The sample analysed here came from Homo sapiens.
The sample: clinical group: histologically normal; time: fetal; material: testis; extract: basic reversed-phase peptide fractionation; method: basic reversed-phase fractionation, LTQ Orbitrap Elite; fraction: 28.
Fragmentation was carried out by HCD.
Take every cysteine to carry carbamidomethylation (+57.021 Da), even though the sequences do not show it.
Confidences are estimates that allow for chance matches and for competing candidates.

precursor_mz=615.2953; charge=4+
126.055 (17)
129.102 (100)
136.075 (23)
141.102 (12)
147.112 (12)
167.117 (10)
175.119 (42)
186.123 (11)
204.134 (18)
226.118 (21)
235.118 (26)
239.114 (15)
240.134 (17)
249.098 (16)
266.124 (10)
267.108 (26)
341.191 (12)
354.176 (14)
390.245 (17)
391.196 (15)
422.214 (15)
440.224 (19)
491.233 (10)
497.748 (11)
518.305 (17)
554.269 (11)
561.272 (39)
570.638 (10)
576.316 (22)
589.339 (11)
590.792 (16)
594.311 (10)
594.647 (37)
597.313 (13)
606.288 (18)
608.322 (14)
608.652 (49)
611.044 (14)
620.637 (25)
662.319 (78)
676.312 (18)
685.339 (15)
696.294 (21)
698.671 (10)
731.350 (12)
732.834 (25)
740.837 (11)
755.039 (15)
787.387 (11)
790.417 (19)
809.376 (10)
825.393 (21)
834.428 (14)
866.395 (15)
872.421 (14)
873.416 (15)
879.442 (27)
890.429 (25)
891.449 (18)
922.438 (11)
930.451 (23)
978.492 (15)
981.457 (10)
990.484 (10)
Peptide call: HEKADDLGKGGNEESTKTGNAGSR (almost certain)
Modified residues: none; Molecular formula: C97H160N34O41; Calculated mass: 2457.1480 Da; Intensity explained: 38%; Cleavages seen: 12 of 23; Organism: Homo sapiens
Annotated peaks: [(175.119, "y1"), (239.114, "a2"), (249.098, "b2-H2O"), (267.108, "b2"), (497.748, "b9++"), (554.269, "y11++"), (561.272, "y6"), (611.044, "parent-NH3++++"), (662.319, "y7"), (676.312, "b13++"), (696.294, "b6"), (731.350, "y22+++"), (732.834, "y15++"), (740.837, "b14++"), (790.417, "y8"), (809.376, "b7"), (825.393, "y17++"), (866.395, "b8"), (873.416, "y18-NH3++"), (891.449, "y9"), (930.451, "y19-H2O++"), (978.492, "y10")]